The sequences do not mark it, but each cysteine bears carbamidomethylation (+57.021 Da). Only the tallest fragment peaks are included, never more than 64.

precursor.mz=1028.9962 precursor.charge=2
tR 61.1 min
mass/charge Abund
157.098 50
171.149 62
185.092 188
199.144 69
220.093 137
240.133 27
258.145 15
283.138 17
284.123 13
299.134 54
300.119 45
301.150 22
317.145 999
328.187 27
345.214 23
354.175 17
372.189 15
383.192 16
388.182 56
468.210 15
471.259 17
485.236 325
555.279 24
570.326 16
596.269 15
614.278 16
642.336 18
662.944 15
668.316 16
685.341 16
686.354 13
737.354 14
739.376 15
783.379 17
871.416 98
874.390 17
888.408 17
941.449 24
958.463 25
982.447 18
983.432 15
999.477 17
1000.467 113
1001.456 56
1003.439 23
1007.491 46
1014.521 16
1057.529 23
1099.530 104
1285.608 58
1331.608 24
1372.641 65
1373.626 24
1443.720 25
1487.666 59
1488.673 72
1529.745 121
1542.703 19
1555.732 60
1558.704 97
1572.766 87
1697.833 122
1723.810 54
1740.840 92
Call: [Carbamyl]-VVEKADSWVEKEEPAPSN [low, 50%] or VVEK[Carbamyl]ADSWVEKEEPAPSN [low, 45%]
From protein: Cell cycle and apoptosis regulator protein 2 (CCAR2, Q8N163)
Location: 906-923
Protein's organism: Homo sapiens
Assigned peaks (best match):
- internal PS-CO, 157.098
- internal PS, 185.092
- y2, 220.093
- internal EK-H2O, 240.133
- internal EK, 258.145
- y3-H2O, 299.134
- y3-NH3, 300.119
- y3, 317.145
- y4, 388.182
- y5-NH3, 468.210
- y5, 485.236
- b5, 570.326
- y6-H2O, 596.269
- y6, 614.278
- y8, 871.416
- b8, 958.463
- y9-H2O, 982.447
- y9-NH3, 983.432
- y9, 1000.467
- b9, 1057.529
- y10, 1099.530
- y11, 1285.608
- y12, 1372.641
- b12, 1443.720
- y13, 1487.666
- y13 iso1, 1488.673
- b13-NH3, 1555.732
- y14, 1558.704
- b13, 1572.766
- b15-NH3, 1723.810
- b15, 1740.840

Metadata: The biological material was derived from Homo sapiens. The sample: strain: LoVo. MS2 fragmentation method: HCD.